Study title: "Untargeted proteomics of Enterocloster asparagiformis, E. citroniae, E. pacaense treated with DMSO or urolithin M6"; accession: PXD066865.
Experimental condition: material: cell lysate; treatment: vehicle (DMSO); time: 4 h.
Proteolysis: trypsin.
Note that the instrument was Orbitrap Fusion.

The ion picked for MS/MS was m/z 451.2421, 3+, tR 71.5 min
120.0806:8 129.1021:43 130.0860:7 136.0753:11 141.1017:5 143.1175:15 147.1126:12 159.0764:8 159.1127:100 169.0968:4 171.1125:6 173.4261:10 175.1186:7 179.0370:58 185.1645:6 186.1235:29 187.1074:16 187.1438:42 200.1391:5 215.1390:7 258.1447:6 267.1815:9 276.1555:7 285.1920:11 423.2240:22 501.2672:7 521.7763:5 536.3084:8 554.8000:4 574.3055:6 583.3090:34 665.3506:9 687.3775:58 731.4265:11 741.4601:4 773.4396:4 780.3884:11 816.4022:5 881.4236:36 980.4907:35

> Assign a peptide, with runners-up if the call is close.
SVGKVTDEIFEK
Reliability: 99%

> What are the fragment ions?
120.0806 immonium F | 129.1021 y1-18 | 130.0860 y1-17 | 147.1126 y1 | 159.1127 a2 | 169.0968 b2-18 | 186.1235 int(GK) | 187.1074 b2 | 258.1447 y2-18 | 276.1555 y2 | 285.1920 int(VGK) | 423.2240 y3 | 536.3084 y4 | 554.8000 y9^2+ | 574.3055 y10-18^2+ | 583.3090 y10^2+ | 665.3506 y5 | 780.3884 y6 | 816.4022 b8 | 881.4236 y7 | 980.4907 y8

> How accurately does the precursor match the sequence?
The theoretical m/z is 451.2416, which gives an error of +1.0 ppm.